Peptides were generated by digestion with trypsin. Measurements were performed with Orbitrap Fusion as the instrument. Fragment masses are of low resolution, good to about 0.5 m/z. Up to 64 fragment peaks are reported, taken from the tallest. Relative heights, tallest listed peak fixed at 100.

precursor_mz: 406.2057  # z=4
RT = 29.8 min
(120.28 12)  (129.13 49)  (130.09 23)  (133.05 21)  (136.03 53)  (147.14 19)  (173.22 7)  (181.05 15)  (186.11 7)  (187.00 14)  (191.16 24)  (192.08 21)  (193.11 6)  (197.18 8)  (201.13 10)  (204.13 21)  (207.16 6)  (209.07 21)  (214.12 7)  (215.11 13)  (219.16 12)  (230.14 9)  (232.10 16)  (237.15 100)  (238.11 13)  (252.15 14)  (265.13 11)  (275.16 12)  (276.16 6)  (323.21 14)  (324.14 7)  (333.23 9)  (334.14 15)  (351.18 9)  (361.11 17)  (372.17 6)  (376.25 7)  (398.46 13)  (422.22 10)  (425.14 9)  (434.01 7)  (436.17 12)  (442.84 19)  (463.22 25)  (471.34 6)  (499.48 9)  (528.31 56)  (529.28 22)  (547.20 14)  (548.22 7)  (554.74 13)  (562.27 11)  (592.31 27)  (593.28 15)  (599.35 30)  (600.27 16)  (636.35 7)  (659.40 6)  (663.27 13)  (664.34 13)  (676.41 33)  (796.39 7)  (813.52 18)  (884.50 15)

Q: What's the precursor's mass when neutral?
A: The value is 1620.794 Da, the product of (m/z − 1.00728) and 4.

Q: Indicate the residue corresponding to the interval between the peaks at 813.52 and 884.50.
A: They sit 70.98 apart, and that matches alanine (A) (residue mass 71.04).

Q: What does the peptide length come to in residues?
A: The peptide has 14 residues.

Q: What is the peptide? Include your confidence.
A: TYC(+57.02)AEIAHNVSTKK - 99%

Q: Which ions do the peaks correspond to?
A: 129.13 (y1-H2O) | 136.03 (Imm-Y) | 147.14 (y1) | 237.15 (a2) | 265.13 (b2) | 275.16 (y2) | 376.25 (y3) | 425.14 (b3) | 442.84 (y8^2) | 463.22 (y4) | 499.48 (y9^2) | 562.27 (y5) | 599.35 (y11^2) | 659.40 (y6-NH3) | 676.41 (y6) | 796.39 (y7-NH3) | 813.52 (y7) | 884.50 (y8)

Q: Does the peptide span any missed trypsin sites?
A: Number missed: 1, directly after K13.

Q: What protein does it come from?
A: Large ribosomal subunit protein eL32z (RPL32A, P49211), residues 92 to 105.